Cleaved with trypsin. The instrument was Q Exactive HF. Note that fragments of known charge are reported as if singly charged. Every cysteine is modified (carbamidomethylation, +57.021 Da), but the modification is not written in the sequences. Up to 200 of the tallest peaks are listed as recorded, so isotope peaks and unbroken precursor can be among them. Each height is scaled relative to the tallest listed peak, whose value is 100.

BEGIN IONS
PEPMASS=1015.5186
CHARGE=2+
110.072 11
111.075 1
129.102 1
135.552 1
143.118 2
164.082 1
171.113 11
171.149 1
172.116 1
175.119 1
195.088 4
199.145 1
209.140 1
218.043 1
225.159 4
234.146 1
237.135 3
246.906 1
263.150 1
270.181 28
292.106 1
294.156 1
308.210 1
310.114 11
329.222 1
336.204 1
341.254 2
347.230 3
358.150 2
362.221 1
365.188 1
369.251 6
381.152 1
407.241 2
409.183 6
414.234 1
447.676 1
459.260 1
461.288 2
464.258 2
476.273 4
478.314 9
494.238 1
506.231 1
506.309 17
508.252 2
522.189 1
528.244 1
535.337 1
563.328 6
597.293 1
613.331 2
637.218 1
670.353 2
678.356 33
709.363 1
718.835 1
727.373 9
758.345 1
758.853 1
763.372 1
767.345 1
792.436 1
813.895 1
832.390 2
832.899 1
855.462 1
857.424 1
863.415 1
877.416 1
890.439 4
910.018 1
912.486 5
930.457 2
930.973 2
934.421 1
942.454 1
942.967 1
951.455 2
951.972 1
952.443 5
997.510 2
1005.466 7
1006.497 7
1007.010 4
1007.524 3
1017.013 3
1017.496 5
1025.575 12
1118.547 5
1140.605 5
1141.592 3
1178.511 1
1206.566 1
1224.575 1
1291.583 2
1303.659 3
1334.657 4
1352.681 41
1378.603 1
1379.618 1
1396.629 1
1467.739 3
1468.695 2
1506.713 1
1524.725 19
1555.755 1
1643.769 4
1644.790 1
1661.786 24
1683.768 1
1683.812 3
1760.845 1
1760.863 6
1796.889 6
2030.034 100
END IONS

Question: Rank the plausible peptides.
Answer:
- AVVVHGDPDDLGKGGHELSK (confidence 99%)

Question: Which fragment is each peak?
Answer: 110.07 is immonium H, 111.08 is immonium H isotope, 129.10 is y1-H2O+, 143.12 is a2+, 171.11 is b2+, 171.15 is int(VV-CO), 172.12 is b2+ isotope, 195.09 is int(HG), 199.15 is int(VV), 209.14 is int(VH-CO), 234.15 is y2+, 237.14 is int(VH), 270.18 is b3+, 294.16 is int(VHG), 310.11 is int(HGD), 329.22 is y3-H2O+, 336.20 is int(VVH), 341.25 is a4+, 347.23 is y3+, 369.25 is b4+, 381.15 is int(GGHE), 409.18 is int(VHGD), 414.23 is int(DLGK), 476.27 is y4+, 478.31 is a5+, 494.24 is b10-H2O++, 506.31 is b5+, 535.34 is a6+, 563.33 is b6+, 613.33 is y5+, 670.35 is y6+, 678.36 is b7+, 709.36 is b15++, 727.37 is y7+, 855.46 is y8+, 890.44 is b9+, 912.49 is y9+, 930.46 is y18++, 942.45 is b19++, 1005.47 is b10+, 1007.01 is prec-NH3++, 1025.58 is y10+, 1118.55 is b11+, 1140.61 is y11+, 1303.66 is b13+, 1334.66 is y13-H2O+, 1352.68 is y13+, 1506.71 is y15-H2O+, 1524.73 is y15+, 1643.77 is y16-H2O+, 1661.79 is y16+, 1683.81 is b17+, 1760.86 is y17+, 1796.89 is b18+, 2030.03 is prec+

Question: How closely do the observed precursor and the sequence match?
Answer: The theoretical value, m/z 1015.5187, yields a relative error of -0.1 ppm.

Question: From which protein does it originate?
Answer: Superoxide dismutase [Cu-Zn] (LOC100840092, I1GRB8), residues 115 to 134.